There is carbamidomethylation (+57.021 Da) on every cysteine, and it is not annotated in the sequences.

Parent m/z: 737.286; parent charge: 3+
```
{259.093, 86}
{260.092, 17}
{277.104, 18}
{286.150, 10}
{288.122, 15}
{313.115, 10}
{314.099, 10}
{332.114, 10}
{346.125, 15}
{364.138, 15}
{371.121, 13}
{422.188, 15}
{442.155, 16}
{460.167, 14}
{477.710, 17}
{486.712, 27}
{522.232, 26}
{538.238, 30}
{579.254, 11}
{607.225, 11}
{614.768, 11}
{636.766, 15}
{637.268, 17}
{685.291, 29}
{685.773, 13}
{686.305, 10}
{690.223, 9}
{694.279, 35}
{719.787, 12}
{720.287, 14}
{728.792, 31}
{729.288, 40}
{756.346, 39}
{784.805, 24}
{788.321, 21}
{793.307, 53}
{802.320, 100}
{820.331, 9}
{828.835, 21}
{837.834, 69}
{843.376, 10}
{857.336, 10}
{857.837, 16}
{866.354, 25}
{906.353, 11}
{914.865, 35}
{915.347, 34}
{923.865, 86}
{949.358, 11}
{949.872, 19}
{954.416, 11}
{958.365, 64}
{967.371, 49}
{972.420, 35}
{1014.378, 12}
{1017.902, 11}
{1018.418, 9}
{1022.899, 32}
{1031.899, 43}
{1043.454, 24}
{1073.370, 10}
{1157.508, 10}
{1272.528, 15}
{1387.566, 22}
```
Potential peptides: {"ERHDFASEANDDSEAGDSEE": 0.99}
PTMs: none
Monoisotopic mass: 2208.8316 Da
Matched intensity: 80%
Bond coverage: 15 of 19
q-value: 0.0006
Neutral mass: 2208.836 Da
Labelled peaks:
mz,ion
259.093,y2-H2O
277.104,y2
286.150,b2
288.122,int. ASE
346.125,y3-H2O
364.138,y3
422.188,b7(2+)
477.710,b8-H2O(2+)
486.712,b8(2+)
522.232,b9(2+)
538.238,b4
579.254,b10(2+)
607.225,y6
636.766,b11(2+)
637.268,b11(2+) M+1
685.773,b12-NH3(2+)
694.279,b12(2+)
728.792,b13-H2O(2+)
729.288,b13-NH3(2+)
756.346,b6
793.307,b14-H2O(2+)
802.320,b14(2+)
828.835,b15-H2O(2+)
837.834,b15(2+)
843.376,b7
857.336,b16-H2O(2+)
857.837,b16-NH3(2+)
866.354,b16(2+)
914.865,b17-H2O(2+)
915.347,b17-NH3(2+)
923.865,b17(2+)
954.416,b8-H2O
958.365,b18-H2O(2+)
967.371,b18(2+)
972.420,b8
1022.899,b19-H2O(2+)
1031.899,b19(2+)
1043.454,b9
1157.508,b10
1272.528,b11
1387.566,b12

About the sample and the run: Proteins were subjected to digestion with trypsin. MS/MS on Orbitrap Exploris 480, fragmentation by HCD.